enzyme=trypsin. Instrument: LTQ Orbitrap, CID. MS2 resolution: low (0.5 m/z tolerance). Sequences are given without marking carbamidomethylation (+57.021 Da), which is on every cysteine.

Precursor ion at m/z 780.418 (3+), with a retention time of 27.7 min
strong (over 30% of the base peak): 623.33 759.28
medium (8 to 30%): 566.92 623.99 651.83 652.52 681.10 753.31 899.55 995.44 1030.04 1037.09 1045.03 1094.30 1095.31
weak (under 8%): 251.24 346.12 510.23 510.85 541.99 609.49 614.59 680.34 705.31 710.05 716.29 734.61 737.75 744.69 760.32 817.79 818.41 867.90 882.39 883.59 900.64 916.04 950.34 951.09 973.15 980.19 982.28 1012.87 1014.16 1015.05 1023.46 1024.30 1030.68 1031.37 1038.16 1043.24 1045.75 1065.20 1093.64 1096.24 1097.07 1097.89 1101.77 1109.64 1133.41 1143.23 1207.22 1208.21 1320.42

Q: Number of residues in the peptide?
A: Number of residues: 21.

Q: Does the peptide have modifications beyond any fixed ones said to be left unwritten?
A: Yes, this peptide carries oxidation on M15 and oxidation on M20.

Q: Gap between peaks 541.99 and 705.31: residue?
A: A difference of 163.32 is observed; it matches tyrosine (Y), residue mass 163.06.

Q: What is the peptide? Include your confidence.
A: HLLNKADKVLIGGGM[+15.9949]AYTFM[+15.9949]K
Reliability: 99%

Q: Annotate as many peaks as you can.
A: 346.12 [b3-H2O], 541.99 [y4], 566.92 [b10^2+], 623.33 [b11^2+], 651.83 [b12^2+ or y12-H2O^2+], 680.34 [b13^2+], 705.31 [y5], 759.28 [y6-NH3], 760.32 [y6-NH3 isotope], 817.79 [b16^2+], 899.55 [b17^2+], 980.19 [y8], 1023.46 [b19^2+], 1037.09 [y9], 1038.16 [y9 isotope], 1045.03 [y19^2+], 1094.30 [y10], 1095.31 [y10 isotope], 1207.22 [y11], 1208.21 [y11 isotope], 1320.42 [y12]

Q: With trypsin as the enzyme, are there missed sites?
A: 2 (after K5 and K8).